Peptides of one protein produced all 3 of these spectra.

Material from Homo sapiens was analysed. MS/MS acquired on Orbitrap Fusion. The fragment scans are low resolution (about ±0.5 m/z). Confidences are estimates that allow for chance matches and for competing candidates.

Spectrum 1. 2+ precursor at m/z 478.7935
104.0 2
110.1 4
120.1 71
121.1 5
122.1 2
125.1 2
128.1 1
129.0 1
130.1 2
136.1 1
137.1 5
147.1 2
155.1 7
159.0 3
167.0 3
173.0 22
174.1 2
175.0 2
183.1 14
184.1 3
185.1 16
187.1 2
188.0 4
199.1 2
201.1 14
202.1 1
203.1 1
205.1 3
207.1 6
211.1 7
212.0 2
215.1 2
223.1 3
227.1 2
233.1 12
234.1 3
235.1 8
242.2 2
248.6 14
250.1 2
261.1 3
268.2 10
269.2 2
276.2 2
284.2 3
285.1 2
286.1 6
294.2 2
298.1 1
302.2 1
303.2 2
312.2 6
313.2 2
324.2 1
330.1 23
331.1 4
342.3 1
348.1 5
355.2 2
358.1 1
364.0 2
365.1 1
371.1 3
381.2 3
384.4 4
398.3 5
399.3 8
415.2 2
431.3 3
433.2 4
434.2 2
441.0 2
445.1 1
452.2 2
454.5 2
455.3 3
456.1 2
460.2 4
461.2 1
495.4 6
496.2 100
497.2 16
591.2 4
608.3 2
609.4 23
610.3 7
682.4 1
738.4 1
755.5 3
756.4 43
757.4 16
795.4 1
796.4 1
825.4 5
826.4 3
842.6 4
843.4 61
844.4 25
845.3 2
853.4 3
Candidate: ISFLPLTR[Label:13C(6)15N(4)]
Conf.: firm, 99%
Next best: none
Ions assigned: 120.1 [imm(F)]; 167.0 [y(1)-18]; 173.0 [a(2)]; 183.1 [b(2)-18]; 185.1 [y(1)]; 201.1 [b(2)]; 248.6 [y(4)^2]; 268.2 [y(2)-18]; 286.1 [y(2)]; 330.1 [b(3)-18]; 348.1 [b(3)]; 381.2 [y(3)-18]; 399.3 [y(3)]; 433.2 [a(4)]; 496.2 [y(4)]; 497.2 [y(4) M+1]; 609.4 [y(5)]; 610.3 [y(5) M+1]; 756.4 [y(6)]; 757.4 [y(6) M+1]; 825.4 [y(7)-18]; 843.4 [y(7)]; 844.4 [y(7) M+1]

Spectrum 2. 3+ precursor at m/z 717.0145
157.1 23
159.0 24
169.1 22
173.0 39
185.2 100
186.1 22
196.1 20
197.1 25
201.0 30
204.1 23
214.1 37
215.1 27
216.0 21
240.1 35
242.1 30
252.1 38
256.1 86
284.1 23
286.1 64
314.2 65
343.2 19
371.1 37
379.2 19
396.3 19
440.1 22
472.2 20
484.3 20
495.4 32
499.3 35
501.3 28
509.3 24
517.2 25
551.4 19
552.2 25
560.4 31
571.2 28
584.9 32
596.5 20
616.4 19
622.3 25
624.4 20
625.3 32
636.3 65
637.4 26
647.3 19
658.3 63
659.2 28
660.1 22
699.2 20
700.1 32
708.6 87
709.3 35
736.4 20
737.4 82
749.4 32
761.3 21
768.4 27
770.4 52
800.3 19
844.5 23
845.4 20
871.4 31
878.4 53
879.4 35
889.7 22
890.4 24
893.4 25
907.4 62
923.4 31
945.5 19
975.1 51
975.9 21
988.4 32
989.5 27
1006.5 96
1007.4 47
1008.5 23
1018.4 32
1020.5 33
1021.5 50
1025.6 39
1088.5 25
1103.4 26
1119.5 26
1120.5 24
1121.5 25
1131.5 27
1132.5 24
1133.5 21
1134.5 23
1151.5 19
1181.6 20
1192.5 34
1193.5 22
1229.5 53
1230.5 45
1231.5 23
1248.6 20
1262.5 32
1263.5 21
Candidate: VTGLGGEHK[Label:13C(6)15N(2)]EDSSWSSLDAR[Label:13C(6)15N(4)]
Conf.: firm, 99%
Next best: none
Ions assigned: 159.0 [imm(W)]; 173.0 [a(2)]; 185.2 [y(1)]; 201.0 [b(2)]; 240.1 [b(3)-18]; 256.1 [y(2)]; 286.1 [y(5)^2]; 343.2 [a(4)]; 371.1 [y(3) or b(4)]; 484.3 [y(4)]; 571.2 [y(5)]; 658.3 [y(6)]; 659.2 [y(6) M+1]; 700.1 [y(12)^2]; 768.4 [y(13)^2]; 844.5 [y(7)]; 975.1 [y(18)^2]; 1018.4 [y(9)]; 1025.6 [y(19)^2]; 1131.5 [b(11)]; 1132.5 [b(11) M+1]; 1262.5 [y(11)]; 1263.5 [y(11) M+1]

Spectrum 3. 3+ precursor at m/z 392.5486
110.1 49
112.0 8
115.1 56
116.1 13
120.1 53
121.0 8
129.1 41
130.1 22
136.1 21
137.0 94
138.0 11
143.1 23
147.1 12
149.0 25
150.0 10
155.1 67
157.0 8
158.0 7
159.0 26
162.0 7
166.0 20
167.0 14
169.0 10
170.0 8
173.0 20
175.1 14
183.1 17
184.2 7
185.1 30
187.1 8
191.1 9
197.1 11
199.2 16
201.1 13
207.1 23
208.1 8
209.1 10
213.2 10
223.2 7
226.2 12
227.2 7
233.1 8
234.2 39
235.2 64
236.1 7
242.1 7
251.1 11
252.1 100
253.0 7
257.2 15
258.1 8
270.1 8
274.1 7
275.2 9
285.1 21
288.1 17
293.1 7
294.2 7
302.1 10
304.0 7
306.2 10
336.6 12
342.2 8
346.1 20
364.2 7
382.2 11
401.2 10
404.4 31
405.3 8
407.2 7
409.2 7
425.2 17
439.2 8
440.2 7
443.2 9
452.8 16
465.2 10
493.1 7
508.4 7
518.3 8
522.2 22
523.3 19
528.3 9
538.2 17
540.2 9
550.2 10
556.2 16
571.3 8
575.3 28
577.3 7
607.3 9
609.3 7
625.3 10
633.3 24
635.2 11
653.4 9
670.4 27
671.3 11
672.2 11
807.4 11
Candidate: AAEPHFGTLPK[Label:13C(6)15N(2)]
Conf.: firm, 99%
Next best: none
Ions assigned: 110.1 [imm(H)]; 115.1 [a(2)]; 120.1 [imm(F)]; 137.0 [y(1)-18]; 143.1 [b(2)]; 155.1 [y(1)]; 252.1 [y(2)]; 404.4 [y(7)^2]; 452.8 [y(8)^2]; 653.4 [b(6)]; 670.4 [y(6)]; 671.3 [y(6) M+1]; 807.4 [y(7)]

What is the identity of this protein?
Kinase suppressor of Ras 1 (KSR1, Q8IVT5).

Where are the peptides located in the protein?
VTGLGGEHKEDSSWSSLDAR (170-189), ISFLPLTR (393-400), AAEPHFGTLPK (418-428).

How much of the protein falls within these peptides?
39 of 923 residues, which is 4%.